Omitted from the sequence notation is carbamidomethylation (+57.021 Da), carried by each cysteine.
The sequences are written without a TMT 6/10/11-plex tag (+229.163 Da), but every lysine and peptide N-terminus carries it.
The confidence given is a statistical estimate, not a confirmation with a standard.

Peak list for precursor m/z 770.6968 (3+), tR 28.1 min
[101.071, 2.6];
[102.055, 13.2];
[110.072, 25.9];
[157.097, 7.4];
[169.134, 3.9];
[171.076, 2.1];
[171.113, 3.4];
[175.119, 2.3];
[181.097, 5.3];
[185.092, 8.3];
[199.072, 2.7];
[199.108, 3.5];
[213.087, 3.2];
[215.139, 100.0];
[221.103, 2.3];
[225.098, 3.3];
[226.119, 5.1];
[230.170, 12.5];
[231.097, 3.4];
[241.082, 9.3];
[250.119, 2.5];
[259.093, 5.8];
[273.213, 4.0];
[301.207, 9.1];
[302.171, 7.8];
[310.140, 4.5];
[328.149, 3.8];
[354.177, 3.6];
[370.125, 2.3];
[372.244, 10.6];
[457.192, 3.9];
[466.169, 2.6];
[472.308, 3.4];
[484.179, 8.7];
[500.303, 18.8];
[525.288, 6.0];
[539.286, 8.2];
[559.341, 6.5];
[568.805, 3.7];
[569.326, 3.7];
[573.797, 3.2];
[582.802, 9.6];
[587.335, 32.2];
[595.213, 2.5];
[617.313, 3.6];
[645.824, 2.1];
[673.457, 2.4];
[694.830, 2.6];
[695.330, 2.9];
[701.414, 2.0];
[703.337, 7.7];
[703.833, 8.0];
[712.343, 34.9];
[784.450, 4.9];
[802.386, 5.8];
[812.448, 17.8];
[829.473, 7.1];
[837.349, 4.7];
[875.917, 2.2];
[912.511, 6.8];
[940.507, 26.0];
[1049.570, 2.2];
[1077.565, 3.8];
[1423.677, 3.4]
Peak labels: 101.071 immonium Q; 102.055 immonium E; 110.072 immonium H; 157.097 SP-CO internal; 171.113 PT-CO internal; 181.097 PT-H2O internal; 185.092 SP internal; 199.108 PT internal; 213.087 DP internal; 215.139 y2; 225.098 HS internal; 226.119 PQ internal; 230.170 tag ion; 231.097 TE internal; 241.082 EE-H2O internal; 259.093 EE internal; 273.213 a1; 301.207 b1; 302.171 y3; 310.140 PTE-H2O internal; 328.149 PTE internal; 354.177 PQQ internal; 372.244 b2; 457.192 PTEE internal; 472.308 a3; 500.303 b3; 539.286 b8²⁺; 559.341 a4; 569.326 b4-H2O; 573.797 b9-H2O²⁺; 582.802 b9²⁺; 587.335 b4; 617.313 b10-H2O²⁺; 645.824 b11-H2O²⁺; 703.337 b12-H2O²⁺; 703.833 b12-NH3²⁺; 712.343 b12²⁺; 784.450 a6; 802.386 b14-H2O²⁺; 812.448 b6; 875.917 b15²⁺; 912.511 a7; 940.507 b7; 1049.570 a8; 1077.565 b8; 1423.677 b12
Sequence: AAQSPQQHSSGDPTEEESPV
Estimated confidence: 99%
Alternative assignments: none found
Molecular formula: C92[13C]4H149N26[15N]O39; Explained intensity: 88%; Protein: Monocarboxylate transporter 1 (Slc16a1, P53986); Residues: 474-493; Measured neutral mass: 2309.069 Da; Stretches of unproven order: P5-Q6, S10-D12, P13-E15, P19-V20

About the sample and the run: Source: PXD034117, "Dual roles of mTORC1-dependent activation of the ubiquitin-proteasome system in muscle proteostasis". The sample analysed here came from Mus musculus. The sample: material: skeletal muscle. Digestion enzyme: trypsin. Measured on Q Exactive HF.